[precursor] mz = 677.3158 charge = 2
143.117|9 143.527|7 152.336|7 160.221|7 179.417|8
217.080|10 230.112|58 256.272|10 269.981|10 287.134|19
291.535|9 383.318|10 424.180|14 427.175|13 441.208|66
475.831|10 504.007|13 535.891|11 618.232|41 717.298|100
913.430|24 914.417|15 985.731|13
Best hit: MADHYVPVPGGPN, 90%
Mods: none
Theoretical neutral mass: 1352.6183 Da
Precursor mass error: -0.9 ppm
Matched intensity: 67%
Backbone bonds with an ion: 5 of 12
Specificity: one end was not made by the enzyme
Order taken from the database: M1-Y5, P7-V8, P9-G10, P12-N13
Marked peaks: y2+ (230.11), y3+ (287.13), y5-NH3+ (424.18), y5+ (441.21), b5+ (618.23), b6+ (717.30), b8+ (913.43)

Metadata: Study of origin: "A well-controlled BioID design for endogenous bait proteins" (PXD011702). Sampled organism(s): Homo sapiens. Recorded for this sample: strain: HCT116; material: cells; treatment: doxorubicin and biotin; dose: doxorubicin 1 µM; biotin 50 µM; time: 24 h; medium: McCoy's 5A with dialyzed FBS; extract: streptavidin enrichment of biotinylated proteins. Enzyme: trypsin. MS used: Q Exactive. Where isotope peaks gave a fragment's charge, it was converted to its singly charged m/z.